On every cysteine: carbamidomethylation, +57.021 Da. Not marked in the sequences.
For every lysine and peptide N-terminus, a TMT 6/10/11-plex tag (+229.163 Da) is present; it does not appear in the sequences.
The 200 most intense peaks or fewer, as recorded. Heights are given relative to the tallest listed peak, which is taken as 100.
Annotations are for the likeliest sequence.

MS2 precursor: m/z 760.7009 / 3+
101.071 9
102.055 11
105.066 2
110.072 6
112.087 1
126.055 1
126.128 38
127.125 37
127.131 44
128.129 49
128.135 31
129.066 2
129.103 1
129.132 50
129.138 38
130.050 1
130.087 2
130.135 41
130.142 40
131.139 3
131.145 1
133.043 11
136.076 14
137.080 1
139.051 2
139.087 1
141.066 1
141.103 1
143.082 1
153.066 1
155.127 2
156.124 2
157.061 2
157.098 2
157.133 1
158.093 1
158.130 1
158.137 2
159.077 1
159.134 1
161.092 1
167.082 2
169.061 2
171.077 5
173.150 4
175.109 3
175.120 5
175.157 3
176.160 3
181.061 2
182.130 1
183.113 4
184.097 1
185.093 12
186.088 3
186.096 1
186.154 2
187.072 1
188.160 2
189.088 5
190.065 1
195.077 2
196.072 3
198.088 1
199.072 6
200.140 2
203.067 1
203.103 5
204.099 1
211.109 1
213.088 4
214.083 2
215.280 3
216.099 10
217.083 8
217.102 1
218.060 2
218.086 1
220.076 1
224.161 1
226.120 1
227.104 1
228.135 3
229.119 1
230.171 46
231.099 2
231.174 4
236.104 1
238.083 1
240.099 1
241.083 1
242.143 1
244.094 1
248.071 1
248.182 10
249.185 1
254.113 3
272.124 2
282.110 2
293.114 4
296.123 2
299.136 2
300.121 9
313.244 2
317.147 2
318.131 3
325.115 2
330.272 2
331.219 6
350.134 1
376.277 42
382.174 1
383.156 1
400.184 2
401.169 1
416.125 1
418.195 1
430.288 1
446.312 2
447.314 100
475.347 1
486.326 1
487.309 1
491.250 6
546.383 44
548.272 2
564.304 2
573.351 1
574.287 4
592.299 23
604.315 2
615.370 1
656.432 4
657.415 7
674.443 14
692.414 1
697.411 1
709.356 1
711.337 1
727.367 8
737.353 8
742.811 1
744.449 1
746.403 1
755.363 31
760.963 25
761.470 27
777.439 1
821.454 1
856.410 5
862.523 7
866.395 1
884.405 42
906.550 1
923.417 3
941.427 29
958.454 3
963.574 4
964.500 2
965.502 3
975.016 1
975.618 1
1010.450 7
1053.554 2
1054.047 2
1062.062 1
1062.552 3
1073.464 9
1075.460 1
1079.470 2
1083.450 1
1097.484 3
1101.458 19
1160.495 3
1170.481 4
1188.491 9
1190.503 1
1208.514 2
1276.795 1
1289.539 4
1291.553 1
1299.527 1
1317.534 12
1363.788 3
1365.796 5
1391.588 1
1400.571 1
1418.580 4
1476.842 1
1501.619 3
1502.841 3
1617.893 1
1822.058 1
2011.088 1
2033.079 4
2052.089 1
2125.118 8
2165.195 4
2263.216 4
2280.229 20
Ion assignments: 376.277: y1 +K | 447.314: y2 +A | 224.161: y2(2+) | 546.383: y3 +V | 674.443: y4 +Q | 862.523: y6 +TS | 963.574: y7 +T | 331.219: b1 +T | 491.250: b2 +C | 592.299: b3 +T | 755.363: b4 +Y | 884.405: b5 +E | 941.427: b6 +G | 1101.458: b7 +C | 1188.491: b8 +S | 1317.534: b9 +E | 1418.580: b10 +T | 430.288: y2-17 | 656.432: y4-18 | 657.415: y4-17 | 744.449: y5-17 | 574.287: b3-18 | 737.353: b4-18 | 866.395: b5-18 | 923.417: b6-18 | 1083.450: b7-18 | 1170.481: b8-18 | 1299.527: b9-18 | 1400.571: b10-18 | 1501.619: b11-18 | 564.304: a3 | 727.367: a4 | 856.410: a5 | 1073.464: a7 | 1160.495: a8 | 1289.539: a9 | 159.077: EG-28 internal | 161.092: TS-28 internal | 169.061: EG-18 internal | 171.077: TS-18 internal | 175.109: TT-28 internal | 185.093: TT-18 internal | 187.072: EG internal | 189.088: TS internal | 190.065: GC-28 internal | 198.088: SQ-18 internal | 199.072: SE-18 internal | 200.140: QV-28 internal | 203.103: TT internal | 213.088: ET-18 internal | 216.099: SQ internal | 217.083: SE internal | 218.060: GC internal | 220.076: CS-28 internal | 228.135: QV internal | 231.099: ET internal | 248.071: CS internal | 293.114: YE internal | 299.136: TSQ-18 internal | 300.121: SET-18 internal | 317.147: TSQ internal | 318.131: SET internal | 350.134: YEG internal | 418.195: TTSQ internal | 101.071: immonium Q | 102.055: immonium E | 133.043: immonium C(cam) | 136.076: immonium Y | 230.171: cleaved tag | 126.128: reporter ion | 127.125: reporter ion | 127.131: reporter ion | 128.129: reporter ion | 128.135: reporter ion | 129.132: reporter ion | 129.138: reporter ion | 130.135: reporter ion | 130.142: reporter ion | 131.139: reporter ion | 131.145: reporter ion | 137.080: immonium Y M+1 | 186.096: TT-18 internal M+1 | 217.102: SQ internal M+1 | 218.086: SE internal M+1 | 231.174: cleaved tag M+1
Putative peptide: TCTYEGCSETTSQVAK
Reliability: almost certain, 99%
Modified residues: only the fixed ones
Monoisotopic mass: 2279.0815 Da
Backbone bonds with an ion: 14 of 15
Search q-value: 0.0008
Protein match: Regulatory factor X-associated protein (RFXAP, O00287)
Protein positions: 140-155
Measured neutral mass: 2279.081 Da

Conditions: Sample from Homo sapiens. Experimental condition: strain: iPSC line with NKX2-1 GFP and SFTPC tdTomato reporters; material: iPSC-derived alveolar epithelial type 2 cells; genotype: doxycycline-inducible KRAS G12D in AAVS1; extract: whole proteome; tmt mix: doxycycline vs vehicle. Enzymatic digestion was performed using trypsin. Measurements were performed with Q Exactive HF-X as the instrument. Processing: isotope clusters collapsed and converted to charge 1; other peaks left as measured.